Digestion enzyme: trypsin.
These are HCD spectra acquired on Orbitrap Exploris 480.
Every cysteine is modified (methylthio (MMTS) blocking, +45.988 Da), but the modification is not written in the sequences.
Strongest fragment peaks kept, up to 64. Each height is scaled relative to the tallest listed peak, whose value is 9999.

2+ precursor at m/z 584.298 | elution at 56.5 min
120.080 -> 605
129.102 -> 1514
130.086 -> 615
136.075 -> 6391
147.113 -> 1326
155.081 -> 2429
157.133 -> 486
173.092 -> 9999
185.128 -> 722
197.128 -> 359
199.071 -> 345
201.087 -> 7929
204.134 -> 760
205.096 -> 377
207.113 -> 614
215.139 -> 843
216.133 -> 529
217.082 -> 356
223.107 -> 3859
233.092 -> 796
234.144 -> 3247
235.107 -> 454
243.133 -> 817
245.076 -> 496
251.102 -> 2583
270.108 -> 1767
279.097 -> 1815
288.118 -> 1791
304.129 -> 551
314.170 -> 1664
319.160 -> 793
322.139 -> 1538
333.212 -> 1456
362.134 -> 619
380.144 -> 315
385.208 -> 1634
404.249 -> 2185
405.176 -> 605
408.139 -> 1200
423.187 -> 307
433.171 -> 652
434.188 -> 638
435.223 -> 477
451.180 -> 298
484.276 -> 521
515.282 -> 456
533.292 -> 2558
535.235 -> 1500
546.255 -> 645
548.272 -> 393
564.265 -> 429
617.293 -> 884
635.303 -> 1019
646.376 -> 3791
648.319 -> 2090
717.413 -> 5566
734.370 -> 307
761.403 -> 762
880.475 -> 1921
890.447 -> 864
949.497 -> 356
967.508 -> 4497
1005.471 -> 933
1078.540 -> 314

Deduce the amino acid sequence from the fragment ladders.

The precursor ion at m/z 584.298 carries charge 2+, so its neutral mass is 1166.581 Da.

From a start of water plus a proton (19.018), the y ions read from the C-terminal end:
y1 147.113: +128.095 = K
y2 234.144: +87.031 = S
y3 333.212: +99.068 = V
y4 404.249: +71.037 = A
y5 533.292: +129.043 = E
y6 646.376: +113.084 = L/I
y7 717.413: +71.037 = A
y8 880.475: +163.062 = Y
y9 967.508: +87.033 = S
From the final y ion to the whole peptide (MH+): 200.08 = maybe A + E; order not shown

For the b series, read from the N-terminus and start from a proton (1.007):
b2 201.087: +200.080 = maybe A + E; order not shown
b3 288.118: +87.031 = S
b4 451.180: +163.062 = Y
b6 635.303: +184.123 = maybe A + L/I; order not shown

The steps fix (200.080 Da)SYALEAVSK, where a mass stands for residues that they leave open. Leu and Ile weigh the same, so both are written L.

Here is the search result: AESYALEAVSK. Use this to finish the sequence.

AE weighs 200.080, for the gap of 200.080.
Whole peptide: calculated 1166.582 Da, measured 1166.581.

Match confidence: 0.99
Fragment matches:
173.092: a_2
201.087: b_2
136.075: imm(Y)
717.413: y_7
967.508: y_9
223.107: int. SY-28
646.376: y_6
234.144: y_2
251.102: int. SY
533.292: y_5
404.249: y_4
880.475: y_8
288.118: b_3
270.108: b_3-18
314.170: int. ALE
385.208: int. ALEA
322.139: int. SYA
129.102: y_1-18
333.212: y_3
147.113: y_1
635.303: b_6
617.293: b_6-18
215.139: int. LE-28
243.133: int. LE
233.092: int. SY-18
185.128: int. AL
433.171: b_4-18
362.134: int. ESY-18
130.086: y_1-17
207.113: int. YA-28
304.129: int. SYA-18
216.133: y_2-18
157.133: int. AL-28
435.223: int. SYAL
515.282: y_5-18
235.107: int. YA
217.082: int. ES
949.497: y_9-18
199.071: int. ES-18
380.144: int. ESY
1078.540: y_10-18
423.187: a_4
451.180: b_4